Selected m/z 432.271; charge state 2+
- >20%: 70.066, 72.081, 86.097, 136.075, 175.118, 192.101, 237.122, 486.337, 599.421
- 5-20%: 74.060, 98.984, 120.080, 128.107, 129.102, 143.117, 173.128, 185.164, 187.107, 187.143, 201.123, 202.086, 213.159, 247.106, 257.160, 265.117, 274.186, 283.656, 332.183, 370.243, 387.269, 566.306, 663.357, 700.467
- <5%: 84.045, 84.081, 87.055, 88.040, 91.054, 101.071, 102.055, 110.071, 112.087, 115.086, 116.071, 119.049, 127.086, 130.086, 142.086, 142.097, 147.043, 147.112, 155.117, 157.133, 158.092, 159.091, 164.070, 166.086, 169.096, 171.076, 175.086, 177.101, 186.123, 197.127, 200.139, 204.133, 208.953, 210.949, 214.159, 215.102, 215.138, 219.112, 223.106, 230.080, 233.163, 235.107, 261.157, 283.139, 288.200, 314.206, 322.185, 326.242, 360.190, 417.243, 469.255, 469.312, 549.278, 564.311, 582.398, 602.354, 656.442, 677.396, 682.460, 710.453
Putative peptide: YTLVLVR
Match confidence: confident
Modified residues: none
Monoisotopic mass: 862.5276 Da
Cleavages seen: 6 of 6
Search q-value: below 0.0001
Protein's organism: Phaeodactylum tricornutum
Neutral mass: 862.527 Da
Assignments: 72.08 -> imm V, 74.06 -> imm T, 86.10 -> imm L/I, 112.09 -> imm R-NH3, 136.08 -> imm Y, 158.09 -> y1-NH3, 175.12 -> y1, 185.16 -> int. LV-CO, 187.14 -> int. TL-CO, 197.13 -> int. TL-H2O, 213.16 -> int. LV, 215.14 -> int. TL, 237.12 -> a2, 247.11 -> b2-H2O, 257.16 -> y2-NH3, 265.12 -> b2, 274.19 -> y2, 314.21 -> int. TLV, 326.24 -> int. LVL, 360.19 -> b3-H2O, 370.24 -> y3-NH3, 387.27 -> y3, 469.31 -> y4-NH3, 486.34 -> y4, 582.40 -> y5-NH3, 599.42 -> y5, 682.46 -> y6-H2O, 700.47 -> y6

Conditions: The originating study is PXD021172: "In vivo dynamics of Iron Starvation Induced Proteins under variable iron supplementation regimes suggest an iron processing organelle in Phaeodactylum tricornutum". The sample is from Phaeodactylum tricornutum. The sample: material: cells. Proteolysis was carried out with trypsin. MS instrument: Q Exactive Plus.